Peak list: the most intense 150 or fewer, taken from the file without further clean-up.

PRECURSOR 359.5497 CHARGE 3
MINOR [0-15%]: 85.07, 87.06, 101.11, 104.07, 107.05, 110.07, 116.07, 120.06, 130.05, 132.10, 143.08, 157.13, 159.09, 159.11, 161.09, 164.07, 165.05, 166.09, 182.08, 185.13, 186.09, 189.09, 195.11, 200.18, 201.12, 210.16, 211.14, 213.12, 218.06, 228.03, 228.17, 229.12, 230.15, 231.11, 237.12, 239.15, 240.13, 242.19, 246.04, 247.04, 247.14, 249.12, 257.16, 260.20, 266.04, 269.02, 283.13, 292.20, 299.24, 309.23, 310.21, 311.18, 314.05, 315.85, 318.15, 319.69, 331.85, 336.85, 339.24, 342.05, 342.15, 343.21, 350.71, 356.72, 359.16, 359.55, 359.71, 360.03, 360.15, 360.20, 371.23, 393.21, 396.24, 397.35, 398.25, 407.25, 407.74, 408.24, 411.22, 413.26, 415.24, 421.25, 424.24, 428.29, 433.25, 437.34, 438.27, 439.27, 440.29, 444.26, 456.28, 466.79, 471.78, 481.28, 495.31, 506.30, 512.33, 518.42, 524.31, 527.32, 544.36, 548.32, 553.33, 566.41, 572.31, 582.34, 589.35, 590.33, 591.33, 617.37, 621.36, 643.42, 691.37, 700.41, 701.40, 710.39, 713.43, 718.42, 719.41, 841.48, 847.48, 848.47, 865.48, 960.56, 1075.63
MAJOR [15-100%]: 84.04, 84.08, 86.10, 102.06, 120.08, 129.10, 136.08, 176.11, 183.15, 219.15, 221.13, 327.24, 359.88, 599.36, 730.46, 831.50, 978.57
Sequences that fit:
- KVVEPLKTY - almost certain, 99%
Mods: none; Elemental formula: C51H85N11O14; Theoretical neutral mass: 1075.6277 Da; Precursor error: -0.4 ppm; Intensity explained: 24%; Cleavages seen: 7 of 8; Precursor neutral mass: 1075.627 Da
Fragment ions: 84.04 -> imm E-18; 84.08 -> imm K-17; 86.10 -> imm L/I; 101.11 -> a1; 102.06 -> imm E; 136.08 -> imm Y; 164.07 -> y1-18; 182.08 -> y1; 200.18 -> a2; 210.16 -> b2-18; 211.14 -> b2-17; 228.17 -> b2; 283.13 -> y2; 299.24 -> a3; 309.23 -> b3-18; 310.21 -> b3-17; 311.18 -> y5^2; 327.24 -> b3; 359.55 -> parent^3; 411.22 -> y3; 428.29 -> a4; 438.27 -> b4-18; 456.28 -> b4; 506.30 -> y4-18; 524.31 -> y4; 553.33 -> b5; 621.36 -> y5

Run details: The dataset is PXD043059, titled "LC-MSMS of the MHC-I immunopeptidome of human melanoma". The biological source of the sample is Homo sapiens. Experimental condition: extract: MHC class I immunoprecipitated peptides. A protease was not used on the sample before the peptides were measured. Recorded on orbitrap.